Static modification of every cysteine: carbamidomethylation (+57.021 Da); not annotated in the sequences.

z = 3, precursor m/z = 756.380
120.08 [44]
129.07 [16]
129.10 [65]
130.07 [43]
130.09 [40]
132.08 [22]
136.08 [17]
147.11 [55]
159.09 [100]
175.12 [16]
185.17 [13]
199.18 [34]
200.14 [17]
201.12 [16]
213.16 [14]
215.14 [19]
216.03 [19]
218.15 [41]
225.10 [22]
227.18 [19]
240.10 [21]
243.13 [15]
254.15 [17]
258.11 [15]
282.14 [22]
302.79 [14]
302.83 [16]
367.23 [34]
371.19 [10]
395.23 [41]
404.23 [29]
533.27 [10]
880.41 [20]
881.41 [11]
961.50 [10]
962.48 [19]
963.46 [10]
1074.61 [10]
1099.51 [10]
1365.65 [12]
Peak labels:
y1	147.11
y2	218.15
y3	404.23
y4	533.27
y11	1365.65
y14(2+)	880.41
b3	282.14
b4	395.23
y1-H2O	129.10
y1-NH3	130.09
y2-H2O	200.14
y2-NH3	201.12
a3	254.15
a4	367.23
internal VL-CO	185.17
internal LI-CO	199.18
internal VL	213.16
internal IE-CO	215.14
internal LI	227.18
internal EQ-H2O	240.10
internal IE	243.13
internal EQ	258.11
internal IEQ	371.19
imm(Y)	136.08
imm(W)	159.09
Candidate sequences: {"[-17.0265]-QAVLIEQHYGRPMDIEWAK": "high, 90%"}
Modifications: cyclisation to pyroglutamate on the N-terminus
Monoisotopic mass: 2266.1205 Da
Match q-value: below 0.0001
Species: Proteus mirabilis

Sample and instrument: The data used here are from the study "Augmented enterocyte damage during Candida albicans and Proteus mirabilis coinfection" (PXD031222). Species in the dataset: Candida albicans and Proteus mirabilis HI4320. The sample: strain: HI4320; medium: KBM cell culture medium; treatment: none (unconditioned medium); time: 5 h. Protease used: trypsin. MS used: Q Exactive HF.